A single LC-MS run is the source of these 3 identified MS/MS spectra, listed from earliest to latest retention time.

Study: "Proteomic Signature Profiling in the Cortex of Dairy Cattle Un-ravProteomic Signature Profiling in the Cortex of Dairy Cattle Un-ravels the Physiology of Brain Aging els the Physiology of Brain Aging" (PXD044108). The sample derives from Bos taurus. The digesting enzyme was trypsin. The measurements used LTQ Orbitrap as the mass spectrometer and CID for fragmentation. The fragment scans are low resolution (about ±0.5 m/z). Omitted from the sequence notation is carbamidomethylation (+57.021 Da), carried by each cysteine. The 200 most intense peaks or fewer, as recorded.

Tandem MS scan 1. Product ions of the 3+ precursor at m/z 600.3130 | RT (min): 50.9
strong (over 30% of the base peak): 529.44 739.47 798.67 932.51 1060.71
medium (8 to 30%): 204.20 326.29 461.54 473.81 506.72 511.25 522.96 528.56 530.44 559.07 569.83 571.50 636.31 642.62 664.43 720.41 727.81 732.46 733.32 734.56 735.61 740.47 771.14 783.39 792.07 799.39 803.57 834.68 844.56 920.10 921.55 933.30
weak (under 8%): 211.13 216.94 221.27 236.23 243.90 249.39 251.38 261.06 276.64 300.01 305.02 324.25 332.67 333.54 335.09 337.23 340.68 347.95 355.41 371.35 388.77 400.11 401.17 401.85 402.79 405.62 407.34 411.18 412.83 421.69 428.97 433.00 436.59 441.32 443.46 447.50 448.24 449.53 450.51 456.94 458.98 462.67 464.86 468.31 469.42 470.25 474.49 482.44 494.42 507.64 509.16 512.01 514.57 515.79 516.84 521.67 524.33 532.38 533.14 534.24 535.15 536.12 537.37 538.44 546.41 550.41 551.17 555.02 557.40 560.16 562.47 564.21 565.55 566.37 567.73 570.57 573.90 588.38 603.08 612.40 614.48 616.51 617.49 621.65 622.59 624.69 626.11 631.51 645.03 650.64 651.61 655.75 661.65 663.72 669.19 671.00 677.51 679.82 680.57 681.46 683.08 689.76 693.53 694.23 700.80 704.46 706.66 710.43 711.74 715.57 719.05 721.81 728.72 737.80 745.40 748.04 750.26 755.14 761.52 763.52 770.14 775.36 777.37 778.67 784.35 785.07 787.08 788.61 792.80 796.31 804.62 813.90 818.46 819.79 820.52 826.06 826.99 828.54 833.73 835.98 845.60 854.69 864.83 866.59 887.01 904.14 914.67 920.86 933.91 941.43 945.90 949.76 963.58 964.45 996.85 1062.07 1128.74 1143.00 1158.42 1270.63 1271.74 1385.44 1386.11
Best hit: SEETREAEKPIPVEGK, near certain, 99%
Precursor mass error: +3.5 ppm
Explained peaks: 739.47 (y7); 529.44 (y5); 932.51 (b8); 798.67 (b14^2+); 1060.71 (b9); 727.81 (y13^2+); 803.57 (b7); 740.47 (y7 13C); 792.07 (y14^2+); 528.56 (y14^3+); 732.46 (b6); 204.20 (y2); 530.44 (y5 13C); 636.31 (b11^2+); 642.62 (y6); 804.62 (b7 13C)

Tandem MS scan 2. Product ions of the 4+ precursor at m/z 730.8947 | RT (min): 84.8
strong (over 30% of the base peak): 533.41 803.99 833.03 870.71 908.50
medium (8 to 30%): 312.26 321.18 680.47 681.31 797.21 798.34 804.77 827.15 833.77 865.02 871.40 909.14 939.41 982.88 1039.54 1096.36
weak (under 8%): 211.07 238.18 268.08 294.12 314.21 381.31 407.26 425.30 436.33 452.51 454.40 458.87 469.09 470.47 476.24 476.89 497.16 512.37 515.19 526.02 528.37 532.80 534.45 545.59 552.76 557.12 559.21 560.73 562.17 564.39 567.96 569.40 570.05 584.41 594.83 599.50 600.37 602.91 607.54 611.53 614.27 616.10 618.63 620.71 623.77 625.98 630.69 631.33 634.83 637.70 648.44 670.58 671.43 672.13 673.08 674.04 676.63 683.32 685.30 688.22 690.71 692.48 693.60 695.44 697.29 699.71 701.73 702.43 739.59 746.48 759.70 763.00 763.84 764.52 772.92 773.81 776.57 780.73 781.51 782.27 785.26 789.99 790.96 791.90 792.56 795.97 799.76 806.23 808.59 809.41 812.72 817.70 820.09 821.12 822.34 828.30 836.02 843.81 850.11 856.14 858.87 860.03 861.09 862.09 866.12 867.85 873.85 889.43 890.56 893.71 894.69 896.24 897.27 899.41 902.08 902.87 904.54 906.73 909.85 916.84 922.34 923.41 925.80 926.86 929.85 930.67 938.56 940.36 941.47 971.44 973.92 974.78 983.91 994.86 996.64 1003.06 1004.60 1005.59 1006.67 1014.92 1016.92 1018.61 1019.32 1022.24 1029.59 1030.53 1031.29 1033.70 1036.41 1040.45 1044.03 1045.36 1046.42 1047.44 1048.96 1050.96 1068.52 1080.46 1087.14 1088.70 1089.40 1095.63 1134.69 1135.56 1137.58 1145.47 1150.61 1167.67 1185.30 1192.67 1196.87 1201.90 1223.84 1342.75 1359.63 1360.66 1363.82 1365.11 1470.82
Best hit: TPILSPQRPLTTQQPQSGTLKDPDSSK, near certain, 99%
Precursor mass error: +6.7 ppm
Explained peaks: 833.03 (y23^3+); 803.99 (y22^3+); 870.71 (y24^3+); 908.50 (y25^3+); 533.41 (y5); 871.40 (y8-H2O); 827.15 (y23-H2O^3+ or y23-NH3^3+); 797.21 (b22^3+); 680.47 (y13^2+); 312.26 (b3); 321.18 (y3); 776.57 (y7); 425.30 (b4); 534.45 (y5 13C); 1047.44 (y10); 648.44 (y6); 808.59 (y15^2+); 1359.63 (y13); 512.37 (b5); 1134.69 (y11); 1135.56 (y11 13C); 1360.66 (y13 13C)

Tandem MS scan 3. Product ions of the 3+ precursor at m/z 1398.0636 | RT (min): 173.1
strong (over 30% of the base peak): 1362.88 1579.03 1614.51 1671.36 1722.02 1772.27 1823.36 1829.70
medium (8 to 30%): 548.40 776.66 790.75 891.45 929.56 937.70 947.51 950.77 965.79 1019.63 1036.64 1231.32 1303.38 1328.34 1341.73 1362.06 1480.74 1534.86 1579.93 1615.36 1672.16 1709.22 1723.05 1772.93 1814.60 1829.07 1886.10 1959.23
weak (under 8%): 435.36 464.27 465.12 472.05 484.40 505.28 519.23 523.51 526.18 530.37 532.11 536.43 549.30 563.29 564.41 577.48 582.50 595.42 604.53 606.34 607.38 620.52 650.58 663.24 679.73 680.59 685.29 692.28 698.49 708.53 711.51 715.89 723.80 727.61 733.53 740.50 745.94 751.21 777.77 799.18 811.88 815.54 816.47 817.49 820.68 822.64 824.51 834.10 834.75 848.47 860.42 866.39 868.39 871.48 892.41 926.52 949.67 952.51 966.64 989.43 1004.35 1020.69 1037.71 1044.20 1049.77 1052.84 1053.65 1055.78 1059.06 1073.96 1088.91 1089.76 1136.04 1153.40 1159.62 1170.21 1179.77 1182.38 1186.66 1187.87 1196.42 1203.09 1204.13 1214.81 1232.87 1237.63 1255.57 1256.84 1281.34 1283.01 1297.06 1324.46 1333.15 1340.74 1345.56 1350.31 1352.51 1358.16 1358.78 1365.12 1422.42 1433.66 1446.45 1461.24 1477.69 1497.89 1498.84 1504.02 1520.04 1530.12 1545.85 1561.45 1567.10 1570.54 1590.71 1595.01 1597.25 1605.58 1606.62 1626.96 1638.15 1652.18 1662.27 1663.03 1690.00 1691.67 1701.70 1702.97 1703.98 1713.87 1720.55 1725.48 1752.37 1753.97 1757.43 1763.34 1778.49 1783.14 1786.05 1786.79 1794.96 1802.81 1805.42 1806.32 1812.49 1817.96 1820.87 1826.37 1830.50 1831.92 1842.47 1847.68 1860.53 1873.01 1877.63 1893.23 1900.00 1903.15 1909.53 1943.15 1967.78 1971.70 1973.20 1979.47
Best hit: AVDHINTTIAPVLISSGLSVVEQEKLDNLMLDLDGTENK, very likely, 90%
Precursor mass error: +1.6 ppm
Explained peaks: 1823.36 (b34^2+); 1671.36 (y31^2+); 1579.03 (y29^2+); 1614.51 (y30^2+); 1772.27 (y33^2+); 1362.88 (y12); 1709.22 (b32^2+); 1036.64 (b10); 1829.07 (y34^2+); 1303.38 (y36^3+); 776.66 (y7); 891.45 (y8); 1480.74 (y27^2+); 548.40 (y5); 947.51 (b9-H2O); 1341.73 (y37^3+); 965.79 (b9); 1019.63 (b10-NH3); 1037.71 (b10 13C); 892.41 (y8 13C); 650.58 (b6); 1232.87 (b12); 536.43 (b5); 777.77 (y7 13C); 1690.00 (b17); 549.30 (y5 13C); 966.64 (b9 13C); 1020.69 (b10-NH3 13C)